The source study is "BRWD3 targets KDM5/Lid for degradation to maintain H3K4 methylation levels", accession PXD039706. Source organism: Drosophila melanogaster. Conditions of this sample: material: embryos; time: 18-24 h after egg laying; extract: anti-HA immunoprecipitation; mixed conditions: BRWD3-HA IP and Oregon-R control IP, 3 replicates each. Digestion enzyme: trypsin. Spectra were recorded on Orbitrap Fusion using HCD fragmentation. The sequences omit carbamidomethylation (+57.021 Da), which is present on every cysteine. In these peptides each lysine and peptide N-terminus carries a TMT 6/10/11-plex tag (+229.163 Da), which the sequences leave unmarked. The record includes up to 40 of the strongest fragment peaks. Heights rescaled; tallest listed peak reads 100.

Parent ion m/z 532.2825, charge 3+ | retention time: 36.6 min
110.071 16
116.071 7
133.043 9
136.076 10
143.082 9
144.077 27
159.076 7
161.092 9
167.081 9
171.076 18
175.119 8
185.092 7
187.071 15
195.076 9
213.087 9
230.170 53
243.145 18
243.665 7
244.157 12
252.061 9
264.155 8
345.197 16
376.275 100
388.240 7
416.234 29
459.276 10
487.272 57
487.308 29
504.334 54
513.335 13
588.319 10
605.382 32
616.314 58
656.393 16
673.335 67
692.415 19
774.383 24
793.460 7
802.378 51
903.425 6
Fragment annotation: 376.28: y_1, 504.33: y_2, 605.38: y_3, 692.42: y_4, 793.46: y_5, 345.20: b_1, 416.23: b_2, 487.27: b_3, 616.31: b_4, 673.34: b_5, 802.38: b_6, 903.43: b_7, 487.31: y_2-17, 244.16: y_2-17^2, 388.24: a_2, 459.28: a_3, 588.32: a_4, 774.38: a_6, 143.08: AA internal, 159.08: EG-28 internal, 187.07: EG internal, 230.17: whole tag
Top hit: DAAEGETSTQK
Match probability: 99%
Mods: only the fixed ones
Monoisotopic mass: 1593.8252 Da
Precursor error: +0.3 ppm
Matched intensity: 76%
Protein: Pseudouridylate synthase 7 homolog (Pus7, Q9VSK9)
Observed mass: 1593.826 Da